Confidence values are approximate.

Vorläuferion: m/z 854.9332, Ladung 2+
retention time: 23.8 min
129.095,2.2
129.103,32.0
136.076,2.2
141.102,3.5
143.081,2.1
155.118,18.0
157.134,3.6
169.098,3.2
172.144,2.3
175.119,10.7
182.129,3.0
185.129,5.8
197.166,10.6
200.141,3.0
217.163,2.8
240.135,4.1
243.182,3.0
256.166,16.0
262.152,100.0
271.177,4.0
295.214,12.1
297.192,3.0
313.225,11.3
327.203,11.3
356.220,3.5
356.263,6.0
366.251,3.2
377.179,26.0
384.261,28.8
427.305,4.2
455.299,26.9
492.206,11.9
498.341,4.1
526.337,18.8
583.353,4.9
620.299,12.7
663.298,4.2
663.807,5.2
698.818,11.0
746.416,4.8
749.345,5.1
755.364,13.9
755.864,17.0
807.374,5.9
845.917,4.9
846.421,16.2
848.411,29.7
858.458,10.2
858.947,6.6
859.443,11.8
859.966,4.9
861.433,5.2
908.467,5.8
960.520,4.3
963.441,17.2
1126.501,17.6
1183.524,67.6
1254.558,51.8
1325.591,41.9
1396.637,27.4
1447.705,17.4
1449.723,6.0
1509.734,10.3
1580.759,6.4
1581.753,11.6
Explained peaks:
262.152: y2
1183.524: y10
1254.558: y11
1325.591: y12
848.411: y7
384.261: b4
1396.637: y13
455.299: b5
377.179: y3
526.337: b6
1126.501: y9
1447.705: b14
963.441: y8
755.864: y14++ M+1
846.421: precursor-NH3++
256.166: int. ALA
755.364: y14++
620.299: y5
295.214: b3-H2O
492.206: y4
1581.753: y15 M+1
313.225: b3
327.203: int. ALAA
698.818: y13++
175.119: y1
1509.734: y14
1580.759: y15
356.263: a4
185.129: int. AL
749.345: y6
845.917: precursor-H2O++
583.353: b7
746.416: b8
960.520: b10
663.298: y12++
427.305: a5
498.341: a6
157.134: int. AL-CO
366.251: b4-H2O
200.141: b2
182.129: b2-H2O
172.144: a2
136.076: imm. Y
143.081: int. AA
Rank 1: KALAAAGYDVEKN[+0.9840]N[+0.9840]SR, 99%
Modified residues: deamidation on N13 and deamidation on N14 | Calculated monoisotopic mass: 1707.8428 Da | Error: +5.3 ppm | Cleavages seen: 15 of 15 | Order taken from the database: none

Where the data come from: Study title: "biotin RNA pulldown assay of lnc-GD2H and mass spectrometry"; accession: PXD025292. The sample comes from Mus musculus. Proteins were proteolysed with trypsin. Data were collected on Q Exactive.